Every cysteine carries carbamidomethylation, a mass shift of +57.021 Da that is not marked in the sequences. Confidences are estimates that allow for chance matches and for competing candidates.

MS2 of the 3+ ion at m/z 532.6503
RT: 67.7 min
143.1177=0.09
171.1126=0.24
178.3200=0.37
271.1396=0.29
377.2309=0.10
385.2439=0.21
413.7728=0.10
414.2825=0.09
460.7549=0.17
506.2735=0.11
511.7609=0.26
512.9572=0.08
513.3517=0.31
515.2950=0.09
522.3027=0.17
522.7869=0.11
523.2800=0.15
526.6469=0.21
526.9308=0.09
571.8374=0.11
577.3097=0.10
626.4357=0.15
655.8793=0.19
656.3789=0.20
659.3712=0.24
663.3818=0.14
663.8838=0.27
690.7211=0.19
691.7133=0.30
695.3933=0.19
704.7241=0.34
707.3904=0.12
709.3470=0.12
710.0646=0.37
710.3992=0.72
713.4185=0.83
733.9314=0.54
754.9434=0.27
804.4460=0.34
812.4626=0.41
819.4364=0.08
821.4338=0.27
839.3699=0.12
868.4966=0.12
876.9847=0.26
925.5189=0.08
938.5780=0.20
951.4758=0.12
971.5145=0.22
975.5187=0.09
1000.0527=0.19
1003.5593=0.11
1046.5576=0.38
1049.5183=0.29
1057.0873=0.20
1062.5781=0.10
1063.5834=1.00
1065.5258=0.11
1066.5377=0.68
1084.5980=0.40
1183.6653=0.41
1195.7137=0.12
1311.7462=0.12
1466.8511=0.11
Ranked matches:
1. AVVDKEQPSLVILGK, probability 0.99
Mods: none; Elemental formula: C72H126N18O22; Theoretical neutral mass: 1594.9294 Da; Explained intensity: 35%; Cleavages seen: 10 of 14; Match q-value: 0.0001
Annotation:
a2: 143.1177
b2: 171.1126
y8++: 413.7728
z4: 414.2825
z5: 513.3517
precursor-H2O+++: 526.6469
z6: 626.4357
z12++: 655.8793
z12++ isotope: 656.3789
c6: 659.3712
y12++: 663.8838
y13++: 713.4185
c14++: 733.9314
z14++: 754.9434
z9: 938.5780
c9: 971.5145
c10: 1084.5980
c11: 1183.6653
z11: 1195.7137
z12+H: 1311.7462
c14: 1466.8511

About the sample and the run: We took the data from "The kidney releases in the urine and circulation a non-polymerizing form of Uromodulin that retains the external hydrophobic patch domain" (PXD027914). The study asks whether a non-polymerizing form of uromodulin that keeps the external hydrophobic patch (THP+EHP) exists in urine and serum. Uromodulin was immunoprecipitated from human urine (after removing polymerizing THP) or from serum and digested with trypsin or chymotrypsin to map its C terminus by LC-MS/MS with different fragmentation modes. Experimental condition: organism: Homo sapiens; method: Orbitrap Fusion Lumos, trypsin digest, EThcD. The digestion used trypsin. Fragmentation by EThcD.